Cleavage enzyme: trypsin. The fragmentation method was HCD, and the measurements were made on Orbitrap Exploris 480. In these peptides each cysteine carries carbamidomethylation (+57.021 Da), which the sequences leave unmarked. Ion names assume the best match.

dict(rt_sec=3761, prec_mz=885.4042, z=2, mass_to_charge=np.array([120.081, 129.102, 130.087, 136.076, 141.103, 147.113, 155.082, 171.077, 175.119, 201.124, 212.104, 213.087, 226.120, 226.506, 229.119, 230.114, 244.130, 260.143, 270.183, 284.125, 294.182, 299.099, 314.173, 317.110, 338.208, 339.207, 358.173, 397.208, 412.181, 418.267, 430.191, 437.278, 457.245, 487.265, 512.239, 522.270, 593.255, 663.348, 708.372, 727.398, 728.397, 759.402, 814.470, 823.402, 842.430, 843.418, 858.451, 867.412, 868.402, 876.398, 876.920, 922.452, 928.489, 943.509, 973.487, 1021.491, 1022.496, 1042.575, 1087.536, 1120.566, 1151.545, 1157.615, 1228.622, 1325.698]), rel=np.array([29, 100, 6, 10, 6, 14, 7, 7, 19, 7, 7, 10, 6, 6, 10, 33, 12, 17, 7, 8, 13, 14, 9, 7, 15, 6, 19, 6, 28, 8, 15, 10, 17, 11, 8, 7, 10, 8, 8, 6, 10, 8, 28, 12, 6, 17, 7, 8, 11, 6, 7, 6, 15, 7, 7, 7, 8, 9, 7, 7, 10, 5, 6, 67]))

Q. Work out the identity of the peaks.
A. 175.119 is y1 | 522.270 is y4 | 708.372 is y6 | 823.402 is y7 | 1151.545 is y10 | 229.119 is b2 | 759.402 is y7-CH4SO | 1087.536 is y10-CH4SO | 358.173 is b3-H2O | 201.124 is a2 | 876.398 is prec-H2O++ | 120.081 is imm. F

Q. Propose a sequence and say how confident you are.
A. {"IDFDQNDVDSVTVM[+15.9949]R": 0.99}

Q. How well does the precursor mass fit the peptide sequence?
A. The m/z calculates to 885.4042, so the error is 0.0 ppm.